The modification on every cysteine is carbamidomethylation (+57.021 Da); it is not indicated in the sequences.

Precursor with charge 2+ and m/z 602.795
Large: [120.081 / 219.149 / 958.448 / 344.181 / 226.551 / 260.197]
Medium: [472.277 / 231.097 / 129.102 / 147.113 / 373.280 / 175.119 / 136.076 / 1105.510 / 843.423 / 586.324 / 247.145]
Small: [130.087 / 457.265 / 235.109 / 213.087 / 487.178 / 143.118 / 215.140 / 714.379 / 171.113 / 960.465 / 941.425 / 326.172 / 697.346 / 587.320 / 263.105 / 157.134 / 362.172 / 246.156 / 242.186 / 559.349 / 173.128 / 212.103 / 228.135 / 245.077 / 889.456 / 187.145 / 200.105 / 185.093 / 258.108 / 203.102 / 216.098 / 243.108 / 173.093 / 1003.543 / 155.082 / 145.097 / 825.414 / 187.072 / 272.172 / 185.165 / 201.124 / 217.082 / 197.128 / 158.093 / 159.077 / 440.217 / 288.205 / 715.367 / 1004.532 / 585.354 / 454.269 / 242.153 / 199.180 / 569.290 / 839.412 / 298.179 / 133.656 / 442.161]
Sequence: VFDEQNPDLK
Posterior probability: 99%
Also possible: none in contention
Theoretical neutral mass: 1203.5772 Da
Matched intensity: 58%
Bond coverage: 8 of 9
Precursor neutral mass: 1203.575 Da
Residues whose order the peaks leave open: P7-D8
Ions assigned: 147.113 = y_1; 260.197 = y_2; 472.277 = y_4; 586.324 = y_5; 714.379 = y_6; 843.423 = y_7; 958.448 = y_8; 1105.510 = y_9; 247.145 = b_2; 362.172 = b_3; 129.102 = y_1-H2O; 130.087 = y_1-NH3; 242.186 = y_2-H2O; 454.269 = y_4-H2O; 569.290 = y_5-NH3; 825.414 = y_7-H2O; 941.425 = y_8-NH3; 219.149 = a_2; 185.093 = internal-PD-CO; 212.103 = internal-NP; 213.087 = internal-PD; 217.082 = internal-DE-CO; 235.109 = internal-FD-CO; 243.108 = internal-QN; 245.077 = internal-DE; 258.108 = internal-EQ; 263.105 = internal-FD; 326.172 = internal-PDL; 440.217 = internal-NPDL; 487.178 = internal-DEQN; 120.081 = imm F

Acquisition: Sample conditions: material: tomb wall material. Proteins were proteolysed with trypsin. Note that the data were acquired on Orbitrap Exploris 480 with HCD fragmentation.